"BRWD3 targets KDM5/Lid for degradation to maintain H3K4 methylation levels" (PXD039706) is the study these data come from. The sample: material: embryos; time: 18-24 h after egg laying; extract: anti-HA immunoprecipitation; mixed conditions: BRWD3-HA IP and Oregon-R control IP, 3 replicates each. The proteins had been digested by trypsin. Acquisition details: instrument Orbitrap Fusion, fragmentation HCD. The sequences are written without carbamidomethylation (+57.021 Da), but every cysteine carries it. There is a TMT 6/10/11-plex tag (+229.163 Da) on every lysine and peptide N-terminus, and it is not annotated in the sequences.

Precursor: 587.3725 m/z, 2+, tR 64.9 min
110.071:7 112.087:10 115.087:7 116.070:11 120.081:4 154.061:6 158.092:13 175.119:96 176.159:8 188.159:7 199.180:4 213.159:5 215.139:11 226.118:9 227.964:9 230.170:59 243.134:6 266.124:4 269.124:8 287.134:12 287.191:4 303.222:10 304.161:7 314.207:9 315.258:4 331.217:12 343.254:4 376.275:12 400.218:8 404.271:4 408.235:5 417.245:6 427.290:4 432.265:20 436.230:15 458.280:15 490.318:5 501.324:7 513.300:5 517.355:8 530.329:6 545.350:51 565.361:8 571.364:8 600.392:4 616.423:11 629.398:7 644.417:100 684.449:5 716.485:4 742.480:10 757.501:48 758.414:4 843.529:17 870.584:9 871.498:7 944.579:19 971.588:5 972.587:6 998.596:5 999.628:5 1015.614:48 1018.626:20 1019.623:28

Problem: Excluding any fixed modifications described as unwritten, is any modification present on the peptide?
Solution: None to report.

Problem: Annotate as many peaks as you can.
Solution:
  175.12 y1
  304.16 y2
  417.25 y3
  530.33 y4
  629.40 y5
  742.48 y6
  843.53 y7
  331.22 b1
  432.27 b2
  545.35 b3
  644.42 b4
  757.50 b5
  870.58 b6
  999.63 b7
  158.09 y1-NH3
  287.13 y2-NH3
  400.22 y3-NH3
  513.30 y4-NH3
  303.22 a1
  404.27 a2
  517.36 a3
  616.42 a4
  213.16 internal LV
  215.14 internal TL
  243.13 internal LE
  314.21 internal TLV
  427.29 internal TLVI
  112.09 imm R-NH3
  230.17 intact tag

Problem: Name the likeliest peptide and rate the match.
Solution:
1) TTLVILER 99%

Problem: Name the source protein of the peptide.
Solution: Importin subunit beta (Fs(2)Ket, O18388), residues 555 to 562.

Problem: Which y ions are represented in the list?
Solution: y1, y2, y3, y4, y5, y6 and y7.